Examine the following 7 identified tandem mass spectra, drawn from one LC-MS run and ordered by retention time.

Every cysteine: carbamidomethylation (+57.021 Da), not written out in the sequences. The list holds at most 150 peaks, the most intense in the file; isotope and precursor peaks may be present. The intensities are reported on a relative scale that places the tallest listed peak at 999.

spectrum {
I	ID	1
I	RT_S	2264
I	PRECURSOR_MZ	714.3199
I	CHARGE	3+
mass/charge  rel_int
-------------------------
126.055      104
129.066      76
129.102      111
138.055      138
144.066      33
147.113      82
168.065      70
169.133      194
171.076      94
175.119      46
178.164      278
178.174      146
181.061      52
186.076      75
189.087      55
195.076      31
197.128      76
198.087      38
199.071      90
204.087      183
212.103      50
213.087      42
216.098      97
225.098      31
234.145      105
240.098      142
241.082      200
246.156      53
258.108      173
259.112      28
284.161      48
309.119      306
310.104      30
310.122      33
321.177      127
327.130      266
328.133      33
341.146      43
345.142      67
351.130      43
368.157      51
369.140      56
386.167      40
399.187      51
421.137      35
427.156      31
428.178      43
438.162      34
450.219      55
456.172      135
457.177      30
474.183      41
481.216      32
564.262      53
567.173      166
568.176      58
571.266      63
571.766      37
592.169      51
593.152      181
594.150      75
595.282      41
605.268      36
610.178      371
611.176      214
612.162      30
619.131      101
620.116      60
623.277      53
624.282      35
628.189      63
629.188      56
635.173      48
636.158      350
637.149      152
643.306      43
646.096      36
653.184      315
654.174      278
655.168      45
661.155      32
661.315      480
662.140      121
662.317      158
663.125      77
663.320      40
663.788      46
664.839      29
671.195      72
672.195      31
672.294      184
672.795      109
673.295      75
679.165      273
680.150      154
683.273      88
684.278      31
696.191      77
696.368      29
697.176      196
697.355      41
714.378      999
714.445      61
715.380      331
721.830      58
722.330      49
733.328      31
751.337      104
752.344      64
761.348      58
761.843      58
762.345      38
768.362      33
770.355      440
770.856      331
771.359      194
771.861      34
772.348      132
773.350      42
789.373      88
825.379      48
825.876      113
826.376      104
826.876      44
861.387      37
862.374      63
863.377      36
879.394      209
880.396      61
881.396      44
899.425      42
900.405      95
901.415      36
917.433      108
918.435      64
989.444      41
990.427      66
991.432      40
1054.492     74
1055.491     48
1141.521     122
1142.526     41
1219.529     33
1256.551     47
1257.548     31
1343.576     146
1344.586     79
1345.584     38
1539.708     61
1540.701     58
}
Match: ESQEQPVSDSHQQPNESSK (0.98)
Backbone bonds with an ion: 16 of 18; Species: Mus musculus; Precursor neutral mass: 2139.938 Da; Order not fixed by the main ion series: E1-Q3
Labelled peaks:
mz,ion
661.32,y6
770.36,y14(2+)
770.86,y14(2+) M+1
327.13,b3-18
771.36,y14(2+) M+2
672.29,y12(2+)
662.32,y6 M+1
1343.58,y12
456.17,b4-18
772.35,y7-17
321.18,y3
1141.52,y10
825.88,y15-17(2+)
129.10,y1-18
672.80,y12(2+) M+1
917.43,y8
234.15,y2
826.38,y15-17(2+) M+1
900.41,y8-17
199.07,b2-18
789.37,y7
147.11,y1
1344.59,y12 M+1
673.30,y12(2+) M+2
1054.49,y9
345.14,b3
918.44,y8 M+1
571.27,y10(2+)
1539.71,y14
1540.70,y14 M+1
761.35,y14-18(2+)
721.83,y13(2+)
761.84,y14-18(2+) M+1
450.22,y4
189.09,a2
564.26,y5
623.28,internal PVSDSH
399.19,internal PVSD
368.16,internal QEQ-18
722.33,y13(2+) M+1
284.16,internal PVS
825.38,y15-18(2+)
1055.49,y9 M+1
1256.55,y11
826.88,y15-17(2+) M+2
341.15,internal PNE
428.18,internal PNES
643.31,y6-18
899.43,y8-18
773.35,y7-17 M+1
474.18,b4
1142.53,y10 M+1
386.17,internal QEQ
663.32,y6 M+2
1345.58,y12 M+2
762.35,y14-18(2+) M+2
571.77,y10(2+) M+1
901.42,y8-17 M+1
624.28,internal PVSDSH M+1
771.86,y14(2+) M+3
328.13,b3-18 M+1
481.22,internal SHQQ
427.16,internal SDSH
1257.55,y11 M+1
457.18,b4-18 M+1

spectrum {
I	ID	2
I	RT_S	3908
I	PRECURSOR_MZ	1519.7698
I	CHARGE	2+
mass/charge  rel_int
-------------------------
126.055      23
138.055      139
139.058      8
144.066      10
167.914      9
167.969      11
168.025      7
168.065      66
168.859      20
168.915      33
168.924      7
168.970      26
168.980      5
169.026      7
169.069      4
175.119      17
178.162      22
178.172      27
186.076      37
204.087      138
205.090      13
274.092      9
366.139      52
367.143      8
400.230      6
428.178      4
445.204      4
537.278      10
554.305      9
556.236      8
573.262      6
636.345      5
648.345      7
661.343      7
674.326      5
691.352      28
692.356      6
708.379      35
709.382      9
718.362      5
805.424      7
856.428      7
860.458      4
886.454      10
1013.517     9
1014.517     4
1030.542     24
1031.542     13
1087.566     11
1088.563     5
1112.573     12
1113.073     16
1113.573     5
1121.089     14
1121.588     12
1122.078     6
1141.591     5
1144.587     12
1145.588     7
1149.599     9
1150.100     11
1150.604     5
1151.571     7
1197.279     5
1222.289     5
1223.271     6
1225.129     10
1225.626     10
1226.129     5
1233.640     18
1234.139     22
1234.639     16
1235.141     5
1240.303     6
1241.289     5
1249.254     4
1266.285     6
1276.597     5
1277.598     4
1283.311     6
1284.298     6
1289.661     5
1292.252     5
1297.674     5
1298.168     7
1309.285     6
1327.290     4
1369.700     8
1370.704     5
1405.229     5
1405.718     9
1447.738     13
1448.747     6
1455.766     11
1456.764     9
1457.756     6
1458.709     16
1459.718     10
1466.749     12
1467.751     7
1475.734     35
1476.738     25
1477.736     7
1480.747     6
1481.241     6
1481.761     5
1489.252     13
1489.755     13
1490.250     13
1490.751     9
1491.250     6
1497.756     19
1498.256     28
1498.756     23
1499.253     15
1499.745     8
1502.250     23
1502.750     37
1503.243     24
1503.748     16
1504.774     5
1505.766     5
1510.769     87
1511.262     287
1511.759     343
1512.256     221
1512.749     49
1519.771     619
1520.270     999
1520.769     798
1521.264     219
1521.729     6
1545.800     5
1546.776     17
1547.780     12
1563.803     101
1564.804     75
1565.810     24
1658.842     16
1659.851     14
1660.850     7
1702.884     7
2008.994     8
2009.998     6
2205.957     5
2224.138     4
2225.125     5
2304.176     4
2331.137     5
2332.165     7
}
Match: QTSQQPAGPPAQQRPPPQGGPPQPGPGPQR (0.99)
Backbone bonds with an ion: 15 of 29; Precursor neutral mass: 3037.525 Da; Order not fixed by the main ion series: Q1-Q4, P6-A7, P9-Q13, P17-Q18, P21-Q23, P24-G25, P26-G27, P28-Q29
Labelled peaks:
mz,ion
1520.27,precursor(2+) M+1
1520.77,precursor(2+) M+2
1519.77,precursor(2+)
1511.76,precursor-17(2+) M+1
1511.26,precursor-17(2+)
1512.26,precursor-17(2+) M+2
1521.26,precursor(2+) M+3
1563.80,y16
1510.77,precursor-18(2+)
1564.80,y16 M+1
1512.75,precursor-17(2+) M+3
1475.73,b14
708.38,y7
691.35,y7-17
1476.74,b14 M+1
1030.54,y10
1565.81,y16 M+2
1234.14,y25(2+) M+1
1233.64,y25(2+)
175.12,y1
1546.78,y16-17
1458.71,b14-17
1113.07,y22-17(2+) M+1
1234.64,y25(2+) M+2
1121.09,y22(2+)
1031.54,y10 M+1
1447.74,a14
1112.57,y22-17(2+)
1547.78,y16-17 M+1
1121.59,y22(2+) M+1
1144.59,y12
1466.75,y15
1150.10,y23(2+) M+1
1087.57,y11
1225.63,y25-17(2+) M+1
1225.13,y25-17(2+)
537.28,y5-17
1459.72,b14-17 M+1
554.31,y5
1149.60,y23(2+)
1013.52,y10-17
709.38,y7 M+1
556.24,b5-17
2008.99,b20
1369.70,y14
1145.59,y12 M+1
1467.75,y15 M+1
1298.17,y26(2+) M+1
1477.74,b14 M+2
1702.88,y17-17
1448.75,a14 M+1
2010.00,b20 M+1
692.36,y7-17 M+1
573.26,b5
400.23,y3
1150.60,y23(2+) M+2
1088.56,y11 M+1
1113.57,y22-17(2+) M+2
1297.67,y26(2+)
1226.13,y25-17(2+) M+2
2225.13,y22-17 M+1
1370.70,y14 M+1
1235.14,y25(2+) M+3
1014.52,y10-17 M+1
860.46,y17(2+)
445.20,b4
428.18,b4-17
2224.14,y22-17

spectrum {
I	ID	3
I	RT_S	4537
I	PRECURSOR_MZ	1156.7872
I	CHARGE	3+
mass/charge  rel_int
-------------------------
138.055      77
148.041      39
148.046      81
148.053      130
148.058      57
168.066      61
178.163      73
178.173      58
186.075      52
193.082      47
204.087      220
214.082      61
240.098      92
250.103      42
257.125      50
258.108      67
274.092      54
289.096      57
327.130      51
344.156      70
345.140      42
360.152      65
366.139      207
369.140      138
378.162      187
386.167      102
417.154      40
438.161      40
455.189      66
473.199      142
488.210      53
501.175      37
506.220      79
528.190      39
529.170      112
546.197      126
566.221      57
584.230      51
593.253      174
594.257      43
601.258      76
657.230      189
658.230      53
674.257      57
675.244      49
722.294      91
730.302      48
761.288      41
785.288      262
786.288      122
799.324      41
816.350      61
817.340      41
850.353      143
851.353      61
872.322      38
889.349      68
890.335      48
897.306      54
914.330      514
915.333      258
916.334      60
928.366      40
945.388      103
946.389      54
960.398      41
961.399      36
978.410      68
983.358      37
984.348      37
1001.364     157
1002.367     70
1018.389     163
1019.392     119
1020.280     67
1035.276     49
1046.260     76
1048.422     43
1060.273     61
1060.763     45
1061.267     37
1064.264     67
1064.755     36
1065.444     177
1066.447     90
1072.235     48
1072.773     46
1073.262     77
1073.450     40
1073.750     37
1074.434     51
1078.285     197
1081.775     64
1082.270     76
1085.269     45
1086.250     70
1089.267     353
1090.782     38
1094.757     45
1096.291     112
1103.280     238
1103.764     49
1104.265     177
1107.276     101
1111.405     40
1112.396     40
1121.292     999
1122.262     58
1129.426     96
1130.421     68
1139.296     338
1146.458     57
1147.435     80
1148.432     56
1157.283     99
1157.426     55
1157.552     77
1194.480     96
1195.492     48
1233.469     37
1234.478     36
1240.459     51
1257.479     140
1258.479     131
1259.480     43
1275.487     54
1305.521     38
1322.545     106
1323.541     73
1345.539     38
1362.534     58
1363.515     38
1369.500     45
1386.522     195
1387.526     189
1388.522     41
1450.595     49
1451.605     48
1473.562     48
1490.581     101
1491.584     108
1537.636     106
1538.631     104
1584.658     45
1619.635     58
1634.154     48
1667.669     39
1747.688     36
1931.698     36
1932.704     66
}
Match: [Gln->pyro-Glu]-QQECQQESQQECQQESQQESQQESQQGSS (0.99)
Backbone bonds with an ion: 23 of 28; Species: Mus musculus; Precursor neutral mass: 3467.340 Da; Order not fixed by the main ion series: Q1-Q2, C12-E15
Labelled peaks:
mz,ion
914.33,b7
785.29,b6
915.33,b7 M+1
1386.52,b11
657.23,b5
1387.53,b11 M+1
378.16,y4
1065.44,y10
593.25,y6
1001.36,b8
850.35,y8
473.20,internal QQES
1257.48,b10
369.14,b3
1258.48,b10 M+1
546.20,internal QECQ
786.29,b6 M+1
529.17,b4
1322.55,y12
1537.64,y14
1538.63,y14 M+1
386.17,internal QQE
1129.43,b9
1194.48,y11
240.10,b2
722.29,y7
1066.45,y10 M+1
506.22,y5
1323.54,y12 M+1
344.16,internal SQQ
1002.37,b8 M+1
978.41,y9
1130.42,b9 M+1
1932.70,b15 M+1
360.15,y4-18
851.35,y8 M+1
916.33,b7 M+2
897.31,b7-17
488.21,y5-18
658.23,b5 M+1
1240.46,b10-17
327.13,internal QES-18
1450.60,y13
1451.61,y13 M+1
1195.49,y11 M+1
193.08,y2
1369.50,b11-17
594.26,y6 M+1
1048.42,y10-17
1259.48,b10 M+2
250.10,y3
345.14,internal QES
960.40,y9-18
1388.52,b11 M+2
1112.40,b9-17
417.15,internal CQQ
1111.41,b9-18
1305.52,y12-17
501.18,a4
983.36,b8-18
961.40,y9-18 M+1
1931.70,b15

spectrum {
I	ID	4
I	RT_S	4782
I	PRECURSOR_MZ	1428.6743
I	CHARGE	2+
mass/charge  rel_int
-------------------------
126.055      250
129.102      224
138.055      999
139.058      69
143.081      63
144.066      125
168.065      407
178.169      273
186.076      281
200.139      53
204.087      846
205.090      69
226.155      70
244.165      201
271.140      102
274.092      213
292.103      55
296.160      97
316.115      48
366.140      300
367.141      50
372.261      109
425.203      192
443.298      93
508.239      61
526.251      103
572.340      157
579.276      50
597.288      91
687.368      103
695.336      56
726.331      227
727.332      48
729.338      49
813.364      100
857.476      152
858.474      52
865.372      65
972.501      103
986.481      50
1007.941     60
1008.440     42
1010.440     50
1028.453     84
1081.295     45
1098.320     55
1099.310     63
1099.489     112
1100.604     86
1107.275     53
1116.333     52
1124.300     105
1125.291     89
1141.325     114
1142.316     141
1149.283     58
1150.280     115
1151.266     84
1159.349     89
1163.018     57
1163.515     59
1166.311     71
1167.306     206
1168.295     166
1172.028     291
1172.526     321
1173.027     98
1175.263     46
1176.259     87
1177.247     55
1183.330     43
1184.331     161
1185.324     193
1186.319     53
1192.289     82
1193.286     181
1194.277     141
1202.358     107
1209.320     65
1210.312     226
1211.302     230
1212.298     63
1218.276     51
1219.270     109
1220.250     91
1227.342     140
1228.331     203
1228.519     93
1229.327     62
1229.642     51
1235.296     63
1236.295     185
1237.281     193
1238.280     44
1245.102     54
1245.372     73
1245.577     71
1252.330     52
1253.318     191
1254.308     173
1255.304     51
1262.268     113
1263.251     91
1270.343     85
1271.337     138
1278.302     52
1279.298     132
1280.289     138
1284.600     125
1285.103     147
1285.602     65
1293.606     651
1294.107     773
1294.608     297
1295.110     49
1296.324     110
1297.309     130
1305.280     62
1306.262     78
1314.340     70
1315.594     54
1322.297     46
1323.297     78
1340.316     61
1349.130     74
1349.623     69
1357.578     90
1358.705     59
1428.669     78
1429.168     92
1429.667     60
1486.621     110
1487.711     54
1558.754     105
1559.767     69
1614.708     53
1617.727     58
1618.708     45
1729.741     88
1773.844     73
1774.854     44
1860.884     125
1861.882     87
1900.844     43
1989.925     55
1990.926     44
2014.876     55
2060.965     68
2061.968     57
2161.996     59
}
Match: AAQPPTETAESSQAEEEKDAVDEAKPK (0.99)
Backbone bonds with an ion: 18 of 26; Species: Mus musculus; Precursor neutral mass: 2855.334 Da; Order not fixed by the main ion series: P4-E7, S12-Q13, A20-V21, P26-K27
Labelled peaks:
mz,ion
1294.11,y24(2+) M+1
1293.61,y24(2+)
1294.61,y24(2+) M+2
129.10,y1-18
244.17,y2
572.34,y5
857.48,y8
1285.10,y24-18(2+) M+1
1284.60,y24-18(2+)
1860.88,y17
372.26,y3
1558.75,y14
687.37,y6
972.50,y9
271.14,b3
443.30,y4
1429.17,precursor(2+) M+1
1861.88,y17 M+1
1100.60,y10
1428.67,precursor(2+)
1349.13,y25-17(2+)
1773.84,y16
226.16,y2-18
1349.62,y25-17(2+) M+1
1559.77,y14 M+1
2060.97,y19
1285.60,y24-18(2+) M+2
143.08,b2
1429.67,precursor(2+) M+2
2162.00,y20
2061.97,y19 M+1
695.34,b7
1989.93,y18
1487.71,y13
858.47,y8 M+1
1229.64,y11
1295.11,y24(2+) M+3
1774.85,y16 M+1
1990.93,y18 M+1

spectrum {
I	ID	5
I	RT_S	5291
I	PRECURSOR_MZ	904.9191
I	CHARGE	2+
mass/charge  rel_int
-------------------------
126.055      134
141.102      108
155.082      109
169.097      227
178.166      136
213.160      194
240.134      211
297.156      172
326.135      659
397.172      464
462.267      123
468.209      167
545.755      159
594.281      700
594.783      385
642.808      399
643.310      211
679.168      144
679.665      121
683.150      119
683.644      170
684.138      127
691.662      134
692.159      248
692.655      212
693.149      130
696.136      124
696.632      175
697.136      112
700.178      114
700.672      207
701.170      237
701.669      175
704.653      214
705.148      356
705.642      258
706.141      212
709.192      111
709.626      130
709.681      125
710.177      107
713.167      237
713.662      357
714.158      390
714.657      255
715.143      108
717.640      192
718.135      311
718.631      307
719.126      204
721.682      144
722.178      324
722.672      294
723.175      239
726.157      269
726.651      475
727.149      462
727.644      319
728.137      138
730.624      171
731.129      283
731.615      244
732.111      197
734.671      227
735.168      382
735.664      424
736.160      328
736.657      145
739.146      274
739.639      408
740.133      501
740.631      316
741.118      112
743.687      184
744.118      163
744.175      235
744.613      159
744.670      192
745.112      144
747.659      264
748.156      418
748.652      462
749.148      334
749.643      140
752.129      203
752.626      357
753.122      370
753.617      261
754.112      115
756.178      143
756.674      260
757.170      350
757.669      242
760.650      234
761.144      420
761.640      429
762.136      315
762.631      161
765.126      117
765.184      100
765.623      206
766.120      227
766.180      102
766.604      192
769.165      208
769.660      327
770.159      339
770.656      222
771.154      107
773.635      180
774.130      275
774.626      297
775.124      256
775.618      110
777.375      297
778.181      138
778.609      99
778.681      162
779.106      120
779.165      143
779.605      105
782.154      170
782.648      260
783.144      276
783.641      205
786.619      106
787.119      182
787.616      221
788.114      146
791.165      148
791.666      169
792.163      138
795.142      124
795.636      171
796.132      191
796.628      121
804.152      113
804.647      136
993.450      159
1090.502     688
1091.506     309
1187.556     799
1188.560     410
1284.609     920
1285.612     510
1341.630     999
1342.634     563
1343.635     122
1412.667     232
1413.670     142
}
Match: [Acetyl]-ADPAAGPPPSEGEESTVR (0.99)
Backbone bonds with an ion: 9 of 17; Precursor neutral mass: 1807.824 Da; Order not fixed by the main ion series: A1-P3, S10-E11, G12-E14, S15-R18
Labelled peaks:
mz,ion
1341.63,y13
1284.61,y12
1187.56,y11
594.28,y11(2+)
1090.50,y10
326.14,b3
1342.63,y13 M+1
1285.61,y12 M+1
397.17,b4
1188.56,y11 M+1
642.81,y12(2+)
594.78,y11(2+) M+1
1091.51,y10 M+1
777.38,y7
1412.67,y14
240.13,internal PAA
643.31,y12(2+) M+1
297.16,internal PAAG
468.21,b5
993.45,y9
545.76,y10(2+)
1413.67,y14 M+1
462.27,y4
1343.64,y13 M+2

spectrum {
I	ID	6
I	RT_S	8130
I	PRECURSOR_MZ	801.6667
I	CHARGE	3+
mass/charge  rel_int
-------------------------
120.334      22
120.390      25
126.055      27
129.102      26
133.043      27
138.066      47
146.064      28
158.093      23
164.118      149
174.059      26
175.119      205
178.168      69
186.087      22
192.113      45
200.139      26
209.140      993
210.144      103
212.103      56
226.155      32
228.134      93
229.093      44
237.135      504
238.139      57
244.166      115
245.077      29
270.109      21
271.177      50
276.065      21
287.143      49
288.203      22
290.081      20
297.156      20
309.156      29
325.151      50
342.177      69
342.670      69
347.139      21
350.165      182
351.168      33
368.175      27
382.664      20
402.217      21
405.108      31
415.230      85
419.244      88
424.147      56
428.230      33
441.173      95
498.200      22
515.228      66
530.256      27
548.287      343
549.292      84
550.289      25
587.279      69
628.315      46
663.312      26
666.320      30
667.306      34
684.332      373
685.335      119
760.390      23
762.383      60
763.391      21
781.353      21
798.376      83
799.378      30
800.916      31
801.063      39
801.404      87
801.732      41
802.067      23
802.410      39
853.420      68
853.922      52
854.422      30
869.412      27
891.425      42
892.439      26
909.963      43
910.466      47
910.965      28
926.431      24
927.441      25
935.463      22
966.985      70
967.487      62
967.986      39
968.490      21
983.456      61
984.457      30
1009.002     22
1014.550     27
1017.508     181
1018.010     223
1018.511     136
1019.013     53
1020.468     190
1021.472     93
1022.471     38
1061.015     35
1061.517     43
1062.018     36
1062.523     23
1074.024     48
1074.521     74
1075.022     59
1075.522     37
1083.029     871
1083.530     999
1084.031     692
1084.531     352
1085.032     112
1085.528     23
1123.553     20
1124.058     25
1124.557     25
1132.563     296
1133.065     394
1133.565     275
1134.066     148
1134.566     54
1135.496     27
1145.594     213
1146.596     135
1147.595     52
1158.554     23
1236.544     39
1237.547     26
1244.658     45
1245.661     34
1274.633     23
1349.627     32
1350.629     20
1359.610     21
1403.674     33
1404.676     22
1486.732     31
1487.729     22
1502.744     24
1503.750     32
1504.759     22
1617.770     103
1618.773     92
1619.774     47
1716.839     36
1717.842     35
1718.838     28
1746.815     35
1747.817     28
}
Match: [Acetyl]-MLNNLTDCEDGDGGANPGDGNPK (0.99)
Backbone bonds with an ion: 13 of 22; Precursor neutral mass: 2401.978 Da; Order not fixed by the main ion series: T6-D12, G20-N21, P22-K23
Labelled peaks:
mz,ion
684.33,y7
685.34,y7 M+1
244.17,y2
415.23,y4
798.38,y8
587.28,y6
342.67,y7(2+)
515.23,b4
983.46,y11
287.14,b2
628.32,b5
667.31,y7-17
226.16,y2-18
984.46,y11 M+1
799.38,y8 M+1
666.32,y7-18
146.06,a1
869.41,y9
133.04,Imm-C(cam)
530.26,y5
174.06,b1
129.10,y1-18
927.44,y10 M+1
926.43,y10
498.20,b4-17
781.35,y8-17

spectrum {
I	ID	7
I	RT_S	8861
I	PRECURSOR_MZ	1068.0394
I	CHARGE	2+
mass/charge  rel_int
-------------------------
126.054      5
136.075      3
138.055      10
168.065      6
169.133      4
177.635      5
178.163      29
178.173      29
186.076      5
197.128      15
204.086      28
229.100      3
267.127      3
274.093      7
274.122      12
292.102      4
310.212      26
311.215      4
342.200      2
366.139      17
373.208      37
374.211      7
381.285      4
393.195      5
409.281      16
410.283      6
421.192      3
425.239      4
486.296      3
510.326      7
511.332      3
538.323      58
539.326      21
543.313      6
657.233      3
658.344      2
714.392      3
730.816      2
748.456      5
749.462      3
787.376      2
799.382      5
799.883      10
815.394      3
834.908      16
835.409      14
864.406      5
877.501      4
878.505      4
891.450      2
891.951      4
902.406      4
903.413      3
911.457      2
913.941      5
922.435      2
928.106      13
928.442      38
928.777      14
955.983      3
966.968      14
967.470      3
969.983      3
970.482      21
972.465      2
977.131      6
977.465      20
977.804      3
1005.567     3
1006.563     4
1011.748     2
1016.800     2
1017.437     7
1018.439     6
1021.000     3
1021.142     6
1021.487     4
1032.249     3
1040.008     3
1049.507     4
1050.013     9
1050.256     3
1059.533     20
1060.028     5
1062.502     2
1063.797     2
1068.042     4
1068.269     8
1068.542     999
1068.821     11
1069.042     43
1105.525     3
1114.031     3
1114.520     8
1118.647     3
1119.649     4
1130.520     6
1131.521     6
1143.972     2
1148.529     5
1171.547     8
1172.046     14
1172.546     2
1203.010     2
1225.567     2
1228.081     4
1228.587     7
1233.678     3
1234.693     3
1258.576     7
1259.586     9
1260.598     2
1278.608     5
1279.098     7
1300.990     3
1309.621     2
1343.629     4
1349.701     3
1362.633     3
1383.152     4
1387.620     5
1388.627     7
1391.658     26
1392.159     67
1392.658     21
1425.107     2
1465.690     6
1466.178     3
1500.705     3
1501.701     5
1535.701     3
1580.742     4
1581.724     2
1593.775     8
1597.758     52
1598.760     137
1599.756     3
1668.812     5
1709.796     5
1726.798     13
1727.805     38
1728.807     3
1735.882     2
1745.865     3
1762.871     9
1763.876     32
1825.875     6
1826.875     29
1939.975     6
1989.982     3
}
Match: PVIVEPLEQLDDEDGLPEK (0.90)
Backbone bonds with an ion: 15 of 18; Precursor neutral mass: 2134.064 Da; Order not fixed by the main ion series: P1-V2, P17-K19
Labelled peaks:
mz,ion
538.32,b5
1597.76,y14
373.21,y3
310.21,b3
539.33,b5 M+1
1059.53,precursor-17(2+)
409.28,b4
197.13,b2
1726.80,y15
1259.59,y11 M+1
1762.87,b16
1017.44,y9
374.21,y3 M+1
1258.58,y11
510.33,a5
1388.63,y12 M+1
410.28,b4 M+1
1825.88,y16
543.31,y5
1018.44,y9 M+1
1130.52,y10
1131.52,y10 M+1
1060.03,precursor-17(2+) M+1
1387.62,y12
1501.70,y13 M+1
799.38,y14(2+)
748.46,b7
169.13,a2
311.22,b3 M+1
1068.04,precursor(2+)
902.41,y8
877.50,b8
381.29,a4
1580.74,y14-17
1119.65,b10 M+1
1500.71,y13
1233.68,b11
511.33,a5 M+1
1118.65,b10
903.41,y8 M+1
749.46,b7 M+1
1005.57,b9
486.30,y4
969.98,y17(2+)
1260.60,y11 M+2
787.38,y7
342.20,internal IVE
658.34,y6

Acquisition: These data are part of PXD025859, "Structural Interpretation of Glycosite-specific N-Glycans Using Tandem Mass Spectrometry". Recorded for this sample: organism: Mus musculus; material: brain; treatment: untreated; extract: C18 desalting, MAX then HILIC glycopeptide enrichment. The enzyme used for digestion was trypsin. Setup: Orbitrap Fusion Lumos, HCD.